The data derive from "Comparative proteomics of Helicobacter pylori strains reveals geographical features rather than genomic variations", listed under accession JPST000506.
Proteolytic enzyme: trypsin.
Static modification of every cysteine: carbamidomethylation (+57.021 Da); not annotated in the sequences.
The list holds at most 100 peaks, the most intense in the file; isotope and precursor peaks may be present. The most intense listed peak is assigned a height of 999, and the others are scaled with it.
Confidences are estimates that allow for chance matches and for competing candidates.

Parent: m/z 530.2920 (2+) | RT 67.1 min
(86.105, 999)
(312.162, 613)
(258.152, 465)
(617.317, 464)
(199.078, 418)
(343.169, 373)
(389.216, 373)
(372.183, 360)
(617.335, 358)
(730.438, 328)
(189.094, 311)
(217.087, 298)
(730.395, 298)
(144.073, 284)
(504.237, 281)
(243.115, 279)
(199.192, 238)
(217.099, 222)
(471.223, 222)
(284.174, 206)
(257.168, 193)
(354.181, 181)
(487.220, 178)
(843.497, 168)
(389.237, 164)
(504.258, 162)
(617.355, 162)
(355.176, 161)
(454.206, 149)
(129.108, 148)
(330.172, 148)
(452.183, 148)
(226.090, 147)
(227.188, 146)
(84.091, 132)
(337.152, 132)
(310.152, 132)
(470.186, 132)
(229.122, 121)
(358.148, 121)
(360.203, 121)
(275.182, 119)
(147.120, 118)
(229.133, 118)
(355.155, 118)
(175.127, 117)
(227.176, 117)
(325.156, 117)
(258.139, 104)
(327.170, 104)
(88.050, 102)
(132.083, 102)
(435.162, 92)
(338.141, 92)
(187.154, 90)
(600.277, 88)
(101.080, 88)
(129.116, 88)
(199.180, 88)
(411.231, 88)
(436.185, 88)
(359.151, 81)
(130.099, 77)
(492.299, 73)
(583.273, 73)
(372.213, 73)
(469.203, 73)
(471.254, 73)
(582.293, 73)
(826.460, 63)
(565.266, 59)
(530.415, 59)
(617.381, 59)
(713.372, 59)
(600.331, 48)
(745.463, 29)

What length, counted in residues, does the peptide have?
Its length is 9 residues.

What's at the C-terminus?
That is lysine (K).

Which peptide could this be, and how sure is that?
#1 DTLILDNQK [99%]

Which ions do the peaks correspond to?
258.14	y_2-NH3+
330.17	b_3+
372.18	y_3-NH3+
389.22	y_3+
487.22	y_4-NH3+
504.24	y_4+
617.32	y_5+
713.37	y_6-NH3+
730.40	y_6+
826.46	y_7-NH3+
843.50	y_7+

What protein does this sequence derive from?
Flagellar motor protein (AA977_06450, A0A1A9HGR9, Helicobacter pylori), residues 179 to 187 (shared; other genes: 28).